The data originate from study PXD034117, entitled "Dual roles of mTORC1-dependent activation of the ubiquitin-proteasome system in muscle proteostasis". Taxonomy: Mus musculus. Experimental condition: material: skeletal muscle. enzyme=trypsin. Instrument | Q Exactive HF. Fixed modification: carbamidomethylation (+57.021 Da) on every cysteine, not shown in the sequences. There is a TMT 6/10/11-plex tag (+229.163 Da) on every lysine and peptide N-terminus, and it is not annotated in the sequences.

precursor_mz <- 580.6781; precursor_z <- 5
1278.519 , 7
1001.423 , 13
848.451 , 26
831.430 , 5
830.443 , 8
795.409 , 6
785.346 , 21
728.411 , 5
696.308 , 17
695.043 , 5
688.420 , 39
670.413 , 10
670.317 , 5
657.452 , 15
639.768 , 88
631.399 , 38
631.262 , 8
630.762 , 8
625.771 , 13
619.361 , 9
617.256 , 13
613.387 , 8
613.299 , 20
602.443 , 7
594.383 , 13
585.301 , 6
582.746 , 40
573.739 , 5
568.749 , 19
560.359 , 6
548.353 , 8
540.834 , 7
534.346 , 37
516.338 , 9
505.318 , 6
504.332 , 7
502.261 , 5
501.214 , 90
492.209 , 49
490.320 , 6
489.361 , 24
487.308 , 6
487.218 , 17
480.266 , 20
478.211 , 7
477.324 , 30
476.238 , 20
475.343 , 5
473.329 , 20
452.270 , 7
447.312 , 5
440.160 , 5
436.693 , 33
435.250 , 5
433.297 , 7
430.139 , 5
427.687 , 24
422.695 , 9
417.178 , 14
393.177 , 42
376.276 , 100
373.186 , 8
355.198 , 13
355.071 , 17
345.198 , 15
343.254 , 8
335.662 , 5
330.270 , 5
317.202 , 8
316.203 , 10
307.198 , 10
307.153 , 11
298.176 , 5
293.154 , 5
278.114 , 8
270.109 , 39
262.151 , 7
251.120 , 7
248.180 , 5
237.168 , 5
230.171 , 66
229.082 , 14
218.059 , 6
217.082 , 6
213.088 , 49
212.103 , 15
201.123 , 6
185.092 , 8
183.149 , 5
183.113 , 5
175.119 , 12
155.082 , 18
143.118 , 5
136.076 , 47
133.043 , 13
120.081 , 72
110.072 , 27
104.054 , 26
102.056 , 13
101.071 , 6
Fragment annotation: 376.276 (y1) | 501.214 (b7++) | 639.768 (b9++) | 120.081 (imm. F) | 230.171 (intact tag) | 492.209 (b7-H2O++) | 213.088 (internal-PD) | 136.076 (imm. Y) | 393.177 (b5++) | 582.746 (b8++) | 270.109 (internal-GPD) | 688.420 (y5) | 631.399 (y4) | 534.346 (y3) | 436.693 (b6++) | 477.324 (y2) | 110.072 (imm. H) | 104.054 (imm. M) | 848.451 (y6) | 427.687 (b6-H2O++) | 785.346 (b5) | 476.238 (b2) | 613.299 (b3) | 155.082 (internal-GP) | 696.308 (b10++) | 345.198 (b1) | 212.103 (internal-GPG) | 417.178 (internal-FGPD) | 1001.423 (b7) | 133.043 (imm. C(cam)) | 102.056 (imm. E) | 307.153 (b3++) | 670.413 (y5-H2O) | 316.203 (y4++) | 307.198 (y4-H2O++) | 516.338 (y3-H2O) | 278.114 (internal-YN) | 631.262 (b9-H2O++ 13C) | 830.443 (y6-H2O) | 613.387 (y4-H2O) | 630.762 (b9-H2O++) | 185.092 (internal-PD-CO) | 317.202 (a1) | 1278.519 (b9) | 217.082 (internal-SE) | 585.301 (a3) | 218.059 (internal-CG) | 335.662 (b4++) | 831.430 (y6-NH3) | 573.739 (b8-H2O++) | 670.317 (b4)
ID: DMHGDSEYNIMFGPDICGPGTK
Confidence: near certain
Molecular formula: C119[13C]8H193N29[15N]2O40S3 | Calculated mass: 2898.3392 Da | Cleavages seen: 16 of 21 | Protein: Calreticulin (Calr, P14211) | Species: Mus musculus | Neutral mass: 2898.354 Da | Order not fixed by the main ion series: M11-I16